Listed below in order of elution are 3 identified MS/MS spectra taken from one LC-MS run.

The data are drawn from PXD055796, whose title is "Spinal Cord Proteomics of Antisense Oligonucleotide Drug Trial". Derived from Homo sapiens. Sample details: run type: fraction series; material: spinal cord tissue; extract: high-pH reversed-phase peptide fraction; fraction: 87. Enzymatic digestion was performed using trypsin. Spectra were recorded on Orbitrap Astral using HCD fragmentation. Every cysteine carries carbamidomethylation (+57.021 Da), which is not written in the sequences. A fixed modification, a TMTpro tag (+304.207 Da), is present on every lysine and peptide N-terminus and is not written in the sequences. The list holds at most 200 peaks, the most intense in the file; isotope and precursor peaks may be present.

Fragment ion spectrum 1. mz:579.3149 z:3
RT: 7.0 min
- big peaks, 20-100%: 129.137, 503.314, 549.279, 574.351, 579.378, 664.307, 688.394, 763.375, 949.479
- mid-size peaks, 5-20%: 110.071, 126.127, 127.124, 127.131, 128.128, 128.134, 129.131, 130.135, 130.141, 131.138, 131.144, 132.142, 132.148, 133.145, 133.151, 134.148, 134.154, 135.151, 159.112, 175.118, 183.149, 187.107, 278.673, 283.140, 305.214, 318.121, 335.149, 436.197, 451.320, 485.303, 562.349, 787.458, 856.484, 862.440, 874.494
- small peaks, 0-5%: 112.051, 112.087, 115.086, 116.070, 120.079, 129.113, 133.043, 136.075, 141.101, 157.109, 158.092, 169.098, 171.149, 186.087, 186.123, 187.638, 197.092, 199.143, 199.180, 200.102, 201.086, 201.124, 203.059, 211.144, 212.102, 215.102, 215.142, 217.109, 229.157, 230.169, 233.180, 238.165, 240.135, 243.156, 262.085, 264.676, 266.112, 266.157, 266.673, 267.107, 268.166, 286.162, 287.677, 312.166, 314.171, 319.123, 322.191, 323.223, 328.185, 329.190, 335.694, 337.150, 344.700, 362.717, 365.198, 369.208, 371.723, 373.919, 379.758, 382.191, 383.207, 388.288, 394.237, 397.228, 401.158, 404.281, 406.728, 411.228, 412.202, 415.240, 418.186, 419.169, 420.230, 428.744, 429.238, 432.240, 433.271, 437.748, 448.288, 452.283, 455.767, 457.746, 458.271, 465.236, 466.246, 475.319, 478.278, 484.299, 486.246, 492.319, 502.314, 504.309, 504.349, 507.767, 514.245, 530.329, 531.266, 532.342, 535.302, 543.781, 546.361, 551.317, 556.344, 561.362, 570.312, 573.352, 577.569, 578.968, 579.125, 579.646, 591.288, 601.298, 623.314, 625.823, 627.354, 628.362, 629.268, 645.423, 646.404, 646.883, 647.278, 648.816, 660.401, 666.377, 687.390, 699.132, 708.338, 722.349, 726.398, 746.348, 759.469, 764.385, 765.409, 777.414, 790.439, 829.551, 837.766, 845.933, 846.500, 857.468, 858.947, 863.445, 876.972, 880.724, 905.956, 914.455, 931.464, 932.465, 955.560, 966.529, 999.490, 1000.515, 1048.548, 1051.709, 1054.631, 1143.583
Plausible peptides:
  PTANVSVVDLTCR [secure]
Intensity explained: 62%
Bonds covered: 11 of 12
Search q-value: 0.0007
Order not shown by the fragments: P1-T2
Assigned peaks:
| m/z | ion |
|---|---|
| 175.118 | y1 |
| 335.149 | y2 |
| 436.197 | y3 |
| 549.279 | y4 |
| 664.307 | y5 |
| 763.375 | y6 |
| 382.191 | y6 2+ |
| 862.440 | y7 |
| 949.479 | y8 |
| 1048.548 | y9 |
| 503.314 | b2 |
| 574.351 | b3 |
| 688.394 | b4 |
| 787.458 | b5 |
| 874.494 | b6 |
| 157.109 | y1-H2O |
| 158.092 | y1-NH3 |
| 318.121 | y2-NH3 |
| 418.186 | y3-H2O |
| 419.169 | y3-NH3 |
| 531.266 | y4-H2O |
| 647.278 | y5-NH3 |
| 746.348 | y6-NH3 |
| 931.464 | y8-H2O |
| 485.303 | b2-H2O |
| 556.344 | b3-H2O |
| 856.484 | b6-H2O |
| 857.468 | b6-NH3 |
| 955.560 | b7-H2O |
| 475.319 | a2 |
| 546.361 | a3 |
| 660.401 | a4 |
| 759.469 | a5 |
| 846.500 | a6 |
| 159.112 | int. VS-CO |
| 169.098 | int. VS-H2O |
| 171.149 | int. VV-CO |
| 186.087 | int. AN |
| 187.107 | int. VS |
| 199.143 | int. VV |
| 215.102 | int. VD |
| 262.085 | int. TC |
| 314.171 | int. VVD |
| 328.185 | int. VDL |
| 112.087 | immonium R-NH3 |
| 129.113 | immonium R |
| 133.043 | immonium C(cam) |
| 305.214 | tag ion |
| 126.127 | reporter |
| 127.124 | reporter |
| 127.131 | reporter |
| 128.128 | reporter |
| 128.134 | reporter |
| 129.131 | reporter |
| 129.137 | reporter |
| 130.135 | reporter |
| 130.141 | reporter |
| 131.138 | reporter |
| 131.144 | reporter |
| 132.142 | reporter |
| 132.148 | reporter |
| 133.145 | reporter |
| 133.151 | reporter |
| 134.148 | reporter |
| 134.154 | reporter |
| 135.151 | reporter |
| 319.123 | y2-NH3 iso1 |
| 764.385 | y6 iso1 |
| 863.445 | y7 iso1 |

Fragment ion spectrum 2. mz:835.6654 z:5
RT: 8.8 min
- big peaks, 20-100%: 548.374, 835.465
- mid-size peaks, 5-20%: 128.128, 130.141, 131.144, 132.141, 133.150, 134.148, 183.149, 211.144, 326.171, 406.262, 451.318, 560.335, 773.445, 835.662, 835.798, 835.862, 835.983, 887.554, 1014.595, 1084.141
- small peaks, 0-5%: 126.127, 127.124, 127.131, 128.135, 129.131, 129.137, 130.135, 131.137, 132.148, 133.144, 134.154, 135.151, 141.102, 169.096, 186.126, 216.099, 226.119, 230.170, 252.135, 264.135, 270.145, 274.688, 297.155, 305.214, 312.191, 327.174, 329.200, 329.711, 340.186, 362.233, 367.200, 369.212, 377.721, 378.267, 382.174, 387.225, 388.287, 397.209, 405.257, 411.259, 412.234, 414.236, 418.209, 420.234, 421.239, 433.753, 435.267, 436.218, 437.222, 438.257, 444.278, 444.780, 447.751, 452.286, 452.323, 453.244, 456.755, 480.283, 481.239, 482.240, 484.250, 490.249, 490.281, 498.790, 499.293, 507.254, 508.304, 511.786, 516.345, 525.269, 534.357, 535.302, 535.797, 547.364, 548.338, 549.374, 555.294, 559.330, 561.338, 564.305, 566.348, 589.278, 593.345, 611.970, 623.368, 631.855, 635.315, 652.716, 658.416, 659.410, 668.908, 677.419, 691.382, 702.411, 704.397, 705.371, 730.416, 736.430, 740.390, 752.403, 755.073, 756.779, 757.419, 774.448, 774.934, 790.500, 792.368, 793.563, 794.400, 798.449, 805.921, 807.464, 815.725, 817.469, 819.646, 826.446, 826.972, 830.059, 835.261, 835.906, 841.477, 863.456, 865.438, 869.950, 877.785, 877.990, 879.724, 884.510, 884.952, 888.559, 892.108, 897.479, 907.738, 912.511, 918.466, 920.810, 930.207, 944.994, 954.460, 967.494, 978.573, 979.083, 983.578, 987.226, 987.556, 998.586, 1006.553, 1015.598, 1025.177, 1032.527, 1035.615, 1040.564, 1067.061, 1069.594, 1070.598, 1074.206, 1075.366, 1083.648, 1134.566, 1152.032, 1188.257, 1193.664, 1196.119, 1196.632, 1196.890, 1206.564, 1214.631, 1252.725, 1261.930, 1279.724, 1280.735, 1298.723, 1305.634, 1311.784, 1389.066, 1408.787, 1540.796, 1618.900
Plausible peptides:
  TPGPPSAQSSPIDAQPATPLPQKDPAQPLEPK as its M+1 isotope [probable]
Intensity explained: 62%
Bonds covered: 15 of 31
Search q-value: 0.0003
Order not shown by the fragments: P2-G3, P4-S6, P11-T18, P19-L20, P21-K23, D24-A26
Assigned peaks:
| m/z | ion |
|---|---|
| 451.318 | y1 |
| 548.374 | y2 |
| 274.688 | y2 2+ |
| 677.419 | y3 |
| 790.500 | y4 |
| 887.554 | y5 |
| 444.278 | y5 2+ |
| 508.304 | y6 2+ |
| 1298.723 | y9 |
| 978.573 | y12 2+ |
| 652.716 | y12 3+ |
| 1083.648 | y14 2+ |
| 987.226 | y22 3+ |
| 406.262 | b1 |
| 560.335 | b3 |
| 841.477 | b6 |
| 912.511 | b7 |
| 1040.564 | b8 |
| 1214.631 | b10 |
| 659.410 | y3-H2O |
| 435.267 | y5-H2O 2+ |
| 998.586 | y6-NH3 |
| 736.430 | b5-H2O |
| 378.267 | a1 |
| 884.510 | a7 |
| 835.465 | parent 5+ |
| 252.135 | int. PGP |
| 270.145 | int. PAT |
| 297.155 | int. AQP |
| 312.191 | int. TPL |
| 326.171 | int. PID |
| 340.186 | int. PLE |
| 367.200 | int. PATP |
| 397.209 | int. PIDA |
| 436.218 | int. PGPPS |
| 480.283 | int. PATPL |
| 481.239 | int. PPSAQ |
| 507.254 | int. PGPPSA |
| 525.269 | int. PIDAQ |
| 658.416 | int. PQK |
| 773.445 | int. PQKD |
| 983.578 | int. PLPQKD |
| 305.214 | tag ion |
| 126.127 | reporter |
| 127.124 | reporter |
| 127.131 | reporter |
| 128.128 | reporter |
| 128.135 | reporter |
| 129.131 | reporter |
| 129.137 | reporter |
| 130.135 | reporter |
| 130.141 | reporter |
| 131.137 | reporter |
| 131.144 | reporter |
| 132.141 | reporter |
| 132.148 | reporter |
| 133.144 | reporter |
| 133.150 | reporter |
| 134.148 | reporter |
| 134.154 | reporter |
| 135.151 | reporter |
| 327.174 | int. PID iso1 |
| 444.780 | y5 2+ iso1 |
| 452.323 | y1 iso1 |
| 482.240 | int. PPSAQ iso1 |
| 549.374 | y2 iso1 |
| 561.338 | b3 iso1 |
| 774.448 | int. PQKD iso1 |
| 835.662 | parent 5+ iso1 |
| 835.862 | parent 5+ iso2 |
| 888.559 | y5 iso1 |
| 979.083 | y12 2+ iso1 |
| 987.556 | y22 3+ iso1 |
| 1084.141 | y14 2+ iso1 |

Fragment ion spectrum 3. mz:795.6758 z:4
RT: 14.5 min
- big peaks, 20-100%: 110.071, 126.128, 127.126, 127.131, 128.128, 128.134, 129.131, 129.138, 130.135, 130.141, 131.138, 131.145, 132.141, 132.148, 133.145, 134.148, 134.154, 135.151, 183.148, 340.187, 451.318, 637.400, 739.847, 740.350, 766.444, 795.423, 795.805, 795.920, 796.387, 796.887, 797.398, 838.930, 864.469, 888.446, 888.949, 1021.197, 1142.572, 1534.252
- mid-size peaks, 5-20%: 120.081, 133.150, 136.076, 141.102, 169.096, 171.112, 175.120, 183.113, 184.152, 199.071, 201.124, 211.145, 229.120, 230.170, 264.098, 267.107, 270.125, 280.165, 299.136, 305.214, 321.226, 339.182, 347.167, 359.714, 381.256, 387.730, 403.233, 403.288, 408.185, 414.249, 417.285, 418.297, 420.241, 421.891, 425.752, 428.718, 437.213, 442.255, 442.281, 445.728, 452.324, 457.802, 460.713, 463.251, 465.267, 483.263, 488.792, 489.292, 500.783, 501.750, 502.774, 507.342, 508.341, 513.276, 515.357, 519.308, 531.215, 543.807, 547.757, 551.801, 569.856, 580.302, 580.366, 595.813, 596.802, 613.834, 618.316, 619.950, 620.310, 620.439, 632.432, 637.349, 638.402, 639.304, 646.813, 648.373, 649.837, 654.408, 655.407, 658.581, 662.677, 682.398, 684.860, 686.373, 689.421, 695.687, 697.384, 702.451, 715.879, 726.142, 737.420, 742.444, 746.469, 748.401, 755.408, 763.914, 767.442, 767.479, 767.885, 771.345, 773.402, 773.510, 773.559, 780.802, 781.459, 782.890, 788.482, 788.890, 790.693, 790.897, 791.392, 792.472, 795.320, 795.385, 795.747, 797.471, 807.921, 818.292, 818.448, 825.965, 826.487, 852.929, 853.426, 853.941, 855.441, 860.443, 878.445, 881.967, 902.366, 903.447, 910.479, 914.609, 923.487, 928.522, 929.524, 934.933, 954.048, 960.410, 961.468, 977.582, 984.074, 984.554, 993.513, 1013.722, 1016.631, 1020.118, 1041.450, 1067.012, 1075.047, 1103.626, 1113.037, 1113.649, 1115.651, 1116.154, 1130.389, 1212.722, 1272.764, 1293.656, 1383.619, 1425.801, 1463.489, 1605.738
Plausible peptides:
  VDFALSCHEDLLAPISEPIEWK as its M+2 isotope [probable]
Intensity explained: 37%
Bonds covered: 10 of 21
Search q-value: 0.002
Order not shown by the fragments: V1-D2, F3-A4, L5-D10, P14-I15, S16-E17, P18-I19
Assigned peaks:
| m/z | ion |
|---|---|
| 451.318 | y1 |
| 637.400 | y2 |
| 766.444 | y3 |
| 488.792 | y5 2+ |
| 519.308 | b2 |
| 737.420 | b4 |
| 739.847 | b10 2+ |
| 852.929 | b12 2+ |
| 888.446 | b13 2+ |
| 993.513 | b15 2+ |
| 648.373 | b3-H2O |
| 340.187 | int. EPI |
| 637.349 | int. PISEPI |
| 110.071 | immonium H |
| 120.081 | immonium F |
| 305.214 | tag ion |
| 126.128 | reporter |
| 127.126 | reporter |
| 127.131 | reporter |
| 128.128 | reporter |
| 128.134 | reporter |
| 129.131 | reporter |
| 129.138 | reporter |
| 130.135 | reporter |
| 130.141 | reporter |
| 131.138 | reporter |
| 131.145 | reporter |
| 132.141 | reporter |
| 132.148 | reporter |
| 133.145 | reporter |
| 133.150 | reporter |
| 134.148 | reporter |
| 134.154 | reporter |
| 135.151 | reporter |
| 452.324 | y1 iso1 |
| 489.292 | y5 2+ iso1 |
| 638.402 | y2 iso1 |
| 740.350 | b10 2+ iso1 |
| 767.442 | y3 iso1 |
| 853.426 | b12 2+ iso1 |
| 888.949 | b13 2+ iso1 |